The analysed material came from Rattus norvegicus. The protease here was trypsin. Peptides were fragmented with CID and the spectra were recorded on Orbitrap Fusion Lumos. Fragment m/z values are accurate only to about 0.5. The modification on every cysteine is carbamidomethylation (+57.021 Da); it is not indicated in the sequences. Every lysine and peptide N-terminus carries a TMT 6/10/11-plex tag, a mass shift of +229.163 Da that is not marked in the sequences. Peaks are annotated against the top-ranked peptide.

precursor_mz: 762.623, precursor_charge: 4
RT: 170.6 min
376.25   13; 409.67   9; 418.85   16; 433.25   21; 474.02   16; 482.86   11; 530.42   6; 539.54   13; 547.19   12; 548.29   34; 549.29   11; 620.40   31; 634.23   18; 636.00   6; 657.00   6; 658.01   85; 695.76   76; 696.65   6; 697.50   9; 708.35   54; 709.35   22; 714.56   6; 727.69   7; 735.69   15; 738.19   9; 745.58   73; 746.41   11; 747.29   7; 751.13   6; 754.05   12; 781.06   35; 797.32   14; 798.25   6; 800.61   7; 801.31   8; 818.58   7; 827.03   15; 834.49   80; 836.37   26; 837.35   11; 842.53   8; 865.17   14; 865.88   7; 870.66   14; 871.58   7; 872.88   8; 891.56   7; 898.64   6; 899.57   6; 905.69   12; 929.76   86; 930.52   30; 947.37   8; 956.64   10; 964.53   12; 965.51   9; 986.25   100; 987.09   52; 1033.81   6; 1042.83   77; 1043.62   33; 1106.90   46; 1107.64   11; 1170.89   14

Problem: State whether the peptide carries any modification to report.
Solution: No modification to report.

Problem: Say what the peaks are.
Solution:
376.25: y1+
418.85: y5++
433.25: y2+
482.86: y6++
539.54: y7++
548.29: y3+
549.29: y3+ 13C
657.00: b10++
708.35: y4+
709.35: y4+ 13C
714.56: b11++
800.61: b13++
836.37: y5+
837.35: y5+ 13C
865.17: b14++
929.76: b15++
947.37: y6-NH3+
964.53: y6+
965.51: y6+ 13C
986.25: b16++
1042.83: b17++
1106.90: b18++
1170.89: b19++

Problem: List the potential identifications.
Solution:
1. NASNPLAHYDDTAEEILQQCDGK [99%]

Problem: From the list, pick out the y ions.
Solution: y1, y2, y3, y4, y5, y6 and y7.

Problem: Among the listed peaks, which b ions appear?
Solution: b10, b11, b13, b14, b15, b16, b17, b18 and b19.

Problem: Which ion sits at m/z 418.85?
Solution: That's y5++ at m/z 418.85, in other words the last 5 residues (QCDGK), charge 2+.